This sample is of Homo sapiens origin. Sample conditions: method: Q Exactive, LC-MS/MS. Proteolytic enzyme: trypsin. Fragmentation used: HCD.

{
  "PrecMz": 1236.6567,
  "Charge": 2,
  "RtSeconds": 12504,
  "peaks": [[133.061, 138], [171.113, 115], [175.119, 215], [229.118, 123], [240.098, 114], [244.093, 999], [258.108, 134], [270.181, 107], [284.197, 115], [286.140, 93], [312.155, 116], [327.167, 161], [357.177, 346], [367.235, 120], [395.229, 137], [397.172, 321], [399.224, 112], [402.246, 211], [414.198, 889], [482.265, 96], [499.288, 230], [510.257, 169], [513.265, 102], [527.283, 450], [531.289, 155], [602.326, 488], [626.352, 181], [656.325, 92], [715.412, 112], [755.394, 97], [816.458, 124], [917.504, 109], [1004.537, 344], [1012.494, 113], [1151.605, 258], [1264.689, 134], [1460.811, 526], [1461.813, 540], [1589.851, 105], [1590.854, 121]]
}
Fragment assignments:
- 175.119: y1
- 402.246: y3
- 531.289: y4
- 602.326: y5
- 715.412: y6
- 816.458: y7
- 917.504: y8
- 1004.537: y9
- 1151.605: y10
- 1264.689: y11
- 1460.811: y13
- 1589.851: y14
- 244.093: b2
- 357.177: b3
- 414.198: b4
- 527.283: b5
- 626.352: b6
- 755.394: b7
- 1012.494: b9
- 397.172: b4-NH3
- 510.257: b5-NH3
- 499.288: a5
- 171.113: int IG
- 229.118: int VE
- 240.098: int EQ-H2O
- 258.108: int EQ
- 270.181: int GIV
- 284.197: int IGI
- 399.224: int GIVE
- 1461.813: y13 M+1
- 1590.854: y14 M+1
Proposed sequence: DQIGIVEQEPVLFSTTIAENIR
Probability correct: 99%
Other possibilities: none
Formula: C109H178N28O37
Precursor mass error: +3.3 ppm
Share of listed intensity explained: 88%
Bonds covered: 18 of 21
Observed mass: 2471.299 Da
Stretches of unproven order: D1-Q2, P10-V11, N20-I21